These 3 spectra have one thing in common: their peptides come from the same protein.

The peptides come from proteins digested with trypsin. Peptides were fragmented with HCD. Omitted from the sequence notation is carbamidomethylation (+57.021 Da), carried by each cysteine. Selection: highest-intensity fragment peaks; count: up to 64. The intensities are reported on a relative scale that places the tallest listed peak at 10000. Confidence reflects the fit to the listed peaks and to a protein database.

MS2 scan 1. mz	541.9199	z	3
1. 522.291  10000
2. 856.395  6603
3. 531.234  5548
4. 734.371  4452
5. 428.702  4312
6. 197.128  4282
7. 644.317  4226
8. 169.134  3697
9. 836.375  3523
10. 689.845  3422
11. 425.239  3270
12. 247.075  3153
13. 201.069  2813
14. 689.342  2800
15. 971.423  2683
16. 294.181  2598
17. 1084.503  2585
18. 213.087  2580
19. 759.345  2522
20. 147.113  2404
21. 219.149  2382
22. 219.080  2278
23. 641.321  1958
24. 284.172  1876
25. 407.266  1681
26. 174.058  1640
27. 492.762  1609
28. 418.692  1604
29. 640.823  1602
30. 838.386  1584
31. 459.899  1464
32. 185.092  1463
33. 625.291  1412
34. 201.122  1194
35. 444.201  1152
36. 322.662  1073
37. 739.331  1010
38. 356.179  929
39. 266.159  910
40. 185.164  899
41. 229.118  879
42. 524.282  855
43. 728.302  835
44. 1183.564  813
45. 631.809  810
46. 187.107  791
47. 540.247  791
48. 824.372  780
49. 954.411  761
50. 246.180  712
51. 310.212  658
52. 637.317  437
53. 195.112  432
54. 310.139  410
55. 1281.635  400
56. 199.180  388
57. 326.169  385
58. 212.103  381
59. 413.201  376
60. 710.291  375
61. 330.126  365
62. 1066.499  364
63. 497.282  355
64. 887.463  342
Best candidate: MDPPVIDPDLSCHK
Probability: 0.99
Interpreted peaks: int PPVID at 522.291 | y7 at 856.395 | y4 at 531.234 | y7++ at 428.702 | int PV at 197.128 | y5 at 644.317 | int PV-CO at 169.134 | y12++ 13C at 689.845 | int PVID at 425.239 | b2 at 247.075 | y12++ at 689.342 | y8 at 971.423 | int PPV at 294.181 | y9 at 1084.503 | int DP at 213.087 | y6 at 759.345 | y1 at 147.113 | a2 at 219.080 | y11++ 13C at 641.321 | y2 at 284.172 | int PPVI at 407.266 | y11++ at 640.823 | y7-H2O at 838.386 | y12+++ at 459.899 | int DP-CO at 185.092 | int LS at 201.122 | y3 at 444.201 | y5++ at 322.662 | b13++ at 739.331 | y2-H2O at 266.159 | int ID at 229.118 | y11-H2O++ at 631.809 | b5 at 540.247 | int PVI at 310.212 | int PVIDPD at 637.317 | int PP at 195.112 | int DPP at 310.139 | int IDP at 326.169 | int PDLS at 413.201 | int PDLSCH at 710.291 | y9-H2O at 1066.499

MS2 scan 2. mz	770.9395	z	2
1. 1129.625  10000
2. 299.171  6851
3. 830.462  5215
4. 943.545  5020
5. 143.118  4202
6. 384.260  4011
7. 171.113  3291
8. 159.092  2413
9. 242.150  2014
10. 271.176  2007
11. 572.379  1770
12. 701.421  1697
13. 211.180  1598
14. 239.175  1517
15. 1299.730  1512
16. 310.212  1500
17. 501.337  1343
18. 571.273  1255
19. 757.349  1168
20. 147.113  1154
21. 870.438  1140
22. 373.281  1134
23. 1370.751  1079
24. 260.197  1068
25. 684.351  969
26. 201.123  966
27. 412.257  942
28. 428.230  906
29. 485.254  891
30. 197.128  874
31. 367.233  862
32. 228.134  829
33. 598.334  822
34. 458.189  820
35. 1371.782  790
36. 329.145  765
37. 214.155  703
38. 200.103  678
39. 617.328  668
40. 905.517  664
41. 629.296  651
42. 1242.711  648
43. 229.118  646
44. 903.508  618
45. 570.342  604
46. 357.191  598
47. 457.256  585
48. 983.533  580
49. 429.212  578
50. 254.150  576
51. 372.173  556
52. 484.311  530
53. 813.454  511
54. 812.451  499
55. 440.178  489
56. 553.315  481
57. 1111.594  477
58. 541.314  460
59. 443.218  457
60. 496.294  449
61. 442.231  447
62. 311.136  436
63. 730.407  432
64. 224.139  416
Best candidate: GIAGIWLEEAQILK
Probability: 0.99
Interpreted peaks: y9 at 1129.625 | b4 at 299.171 | y7 at 830.462 | y8 at 943.545 | a2 at 143.118 | a5 at 384.260 | b2 at 171.113 | immonium W at 159.092 | b3 at 242.150 | a4 at 271.176 | y5 at 572.379 | y6 at 701.421 | y11 at 1299.730 | y4 at 501.337 | y1 at 147.113 | y3 at 373.281 | y2 at 260.197 | b5 at 412.257 | int AGIW at 428.230 | b6 at 598.334 | int EEAQ at 458.189 | int EAQ at 329.145 | a3 at 214.155 | int AQ at 200.103 | y10 at 1242.711 | a6 at 570.342 | int GIW at 357.191 | int WLE at 429.212 | y4-NH3 at 484.311 | y7-H2O 13C at 813.454 | y7-H2O at 812.451 | int EAQI at 442.231 | int EAQ-H2O at 311.136 | b3-H2O at 224.139

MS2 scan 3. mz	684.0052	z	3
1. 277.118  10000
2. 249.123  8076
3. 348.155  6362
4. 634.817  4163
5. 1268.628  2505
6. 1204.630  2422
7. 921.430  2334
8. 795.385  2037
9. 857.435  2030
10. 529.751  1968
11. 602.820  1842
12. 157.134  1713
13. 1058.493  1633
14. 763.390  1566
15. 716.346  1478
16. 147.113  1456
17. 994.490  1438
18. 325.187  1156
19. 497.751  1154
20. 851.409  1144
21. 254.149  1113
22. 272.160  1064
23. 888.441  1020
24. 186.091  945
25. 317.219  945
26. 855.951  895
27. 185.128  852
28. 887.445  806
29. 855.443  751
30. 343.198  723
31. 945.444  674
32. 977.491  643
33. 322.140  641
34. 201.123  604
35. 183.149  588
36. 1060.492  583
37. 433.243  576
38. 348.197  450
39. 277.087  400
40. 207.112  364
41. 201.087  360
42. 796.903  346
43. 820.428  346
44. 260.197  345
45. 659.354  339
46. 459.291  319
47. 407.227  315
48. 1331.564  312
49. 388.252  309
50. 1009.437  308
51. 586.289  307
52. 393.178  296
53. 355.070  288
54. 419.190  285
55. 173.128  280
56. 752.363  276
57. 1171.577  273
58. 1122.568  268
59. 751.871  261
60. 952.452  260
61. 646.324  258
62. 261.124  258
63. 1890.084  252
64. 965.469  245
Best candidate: FEAISAYPIHGM(ox)EEAAGIK
Probability: 0.99
Interpreted peaks: b2 at 277.118 | a2 at 249.123 | b3 at 348.155 | y12++ at 634.817 | y12 at 1268.628 | y12-CH4SO at 1204.630 | y9 at 921.430 | y15++ at 795.385 | y9-CH4SO at 857.435 | y10++ at 529.751 | y12-CH4SO++ at 602.820 | int AI-CO at 157.134 | y10 at 1058.493 | y15-CH4SO++ at 763.390 | y13++ at 716.346 | y1 at 147.113 | y10-CH4SO at 994.490 | y10-CH4SO++ at 497.751 | int AIS-H2O at 254.149 | int AIS at 272.160 | y3 at 317.219 | y17-CH4SO++ 13C at 855.951 | int AI at 185.128 | y17++ at 887.445 | y17-CH4SO++ at 855.443 | int AISA at 343.198 | int SAY at 322.140 | int IS at 201.123 | int M(ox)E at 277.087 | int EA at 201.087 | y2 at 260.197 | y5 at 459.291 | y4 at 388.252 | y11++ at 586.289 | int SAYP at 419.190 | int IS-CO at 173.128 | y11 at 1171.577 | y14++ at 751.871 | b18++ at 952.452 | int YP at 261.124

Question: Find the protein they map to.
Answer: Iron ABC transporter (B9G79_10825, A0A1Z3N973, Bdellovibrio bacteriovorus).

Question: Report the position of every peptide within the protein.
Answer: GIAGIWLEEAQILK (8-21), FEAISAYPIHGMEEAAGIK (34-52), MDPPVIDPDLSCHK (127-140).

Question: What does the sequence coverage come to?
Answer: The protein has 174 residues and they cover 47 of them (27%).